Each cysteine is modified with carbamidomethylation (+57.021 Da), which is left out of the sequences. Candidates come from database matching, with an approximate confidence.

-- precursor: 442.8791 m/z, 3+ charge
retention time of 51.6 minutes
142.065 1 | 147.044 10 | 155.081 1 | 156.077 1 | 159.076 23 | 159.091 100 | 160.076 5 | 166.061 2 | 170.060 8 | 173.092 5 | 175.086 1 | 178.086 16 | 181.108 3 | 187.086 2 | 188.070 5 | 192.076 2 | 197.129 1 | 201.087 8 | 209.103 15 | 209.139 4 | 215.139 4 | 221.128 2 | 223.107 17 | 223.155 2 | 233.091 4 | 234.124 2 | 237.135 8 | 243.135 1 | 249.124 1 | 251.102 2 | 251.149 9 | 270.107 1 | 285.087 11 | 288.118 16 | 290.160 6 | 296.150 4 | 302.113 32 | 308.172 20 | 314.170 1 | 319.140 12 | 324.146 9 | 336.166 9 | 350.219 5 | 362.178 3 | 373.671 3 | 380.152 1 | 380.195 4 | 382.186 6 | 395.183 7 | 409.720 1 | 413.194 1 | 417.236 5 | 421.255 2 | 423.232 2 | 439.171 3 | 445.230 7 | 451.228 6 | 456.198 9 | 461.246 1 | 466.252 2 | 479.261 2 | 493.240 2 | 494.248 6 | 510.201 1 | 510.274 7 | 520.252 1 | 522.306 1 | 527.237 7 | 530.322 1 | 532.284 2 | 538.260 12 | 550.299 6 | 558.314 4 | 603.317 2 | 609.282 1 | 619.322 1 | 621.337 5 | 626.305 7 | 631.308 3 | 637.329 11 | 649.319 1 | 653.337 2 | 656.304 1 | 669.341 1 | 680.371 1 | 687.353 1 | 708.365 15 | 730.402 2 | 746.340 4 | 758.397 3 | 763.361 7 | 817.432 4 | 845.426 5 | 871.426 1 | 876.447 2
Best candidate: YSAELHVAHWN 99%
Mods: none | Formula: C61H83N17O17 | Calculated monoisotopic mass: 1325.6153 Da | Explained intensity: 50% | Bonds covered: 7 of 10 | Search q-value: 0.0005 | Protein match: Carbonic anhydrase 1 (CA1, P00915) | Protein's organism: Homo sapiens | Precursor neutral mass: 1325.615 Da | Cleavage: one end was not made by the enzyme
Peaks accounted for: imm W at 159.091, y2-NH3 at 302.113, int(HVA) at 308.172, a2 at 223.107, int(SAE) at 288.118, y2 at 319.140, y3 at 456.198, y5 at 626.305, int(HVAH) at 445.230, int(AHW) at 395.183, y6 at 763.361, y4 at 527.237, y6^2+ at 382.186, int(AELH) at 451.228, y8-H2O^2+ at 494.248, int(LHV) at 350.219, int(ELH) at 380.195, y6-NH3 at 746.340, b2-H2O at 233.091, y3-NH3 at 439.171, y6-NH3^2+ at 373.671, int(LHVA) at 421.255, int(ELHV) at 479.261, b2 at 251.102, y7 at 876.447, y5-NH3 at 609.282, int(SAE-H2O) at 270.107, int(AEL) at 314.170, b8 at 871.426

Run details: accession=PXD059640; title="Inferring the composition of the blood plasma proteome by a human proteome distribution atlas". The sample comes from Homo sapiens. Peptides were produced with trypsin as the protease. Mass spectrometer Q Exactive, fragmentation HCD.